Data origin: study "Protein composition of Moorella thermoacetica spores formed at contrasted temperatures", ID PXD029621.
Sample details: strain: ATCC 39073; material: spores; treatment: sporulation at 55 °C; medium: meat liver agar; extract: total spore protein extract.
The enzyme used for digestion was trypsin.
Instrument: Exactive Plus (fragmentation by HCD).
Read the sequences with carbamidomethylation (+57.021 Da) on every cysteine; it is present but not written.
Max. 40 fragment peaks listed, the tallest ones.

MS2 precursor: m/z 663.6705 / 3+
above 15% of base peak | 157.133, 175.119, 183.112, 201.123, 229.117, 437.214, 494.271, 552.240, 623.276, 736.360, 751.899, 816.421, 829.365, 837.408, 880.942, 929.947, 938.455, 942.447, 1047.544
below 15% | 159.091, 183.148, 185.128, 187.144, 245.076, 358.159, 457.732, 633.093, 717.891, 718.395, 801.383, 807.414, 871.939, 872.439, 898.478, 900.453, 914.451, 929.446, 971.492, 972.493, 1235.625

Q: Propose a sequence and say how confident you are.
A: {"LDEEGERIPLTIADFDR": "99%"}

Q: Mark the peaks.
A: 157.133 is int IA-CO | 175.119 is y1 | 185.128 is int IA | 201.123 is a2 | 229.117 is b2 | 245.076 is int DE | 358.159 is b3 | 437.214 is y3 | 552.240 is y4 | 623.276 is y5 | 736.360 is y6 | 751.899 is y13++ | 807.414 is y14-H2O++ | 816.421 is y14++ | 829.365 is b7 | 837.408 is y7 | 871.939 is y15-H2O++ | 872.439 is y15-H2O++ 13C | 880.942 is y15++ | 914.451 is a8 | 929.446 is y16-H2O++ | 929.947 is y16-NH3++ | 938.455 is y16++ | 942.447 is b8 | 1047.544 is y9 | 1235.625 is b11-H2O

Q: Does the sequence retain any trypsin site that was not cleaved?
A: The count is 1, after R7.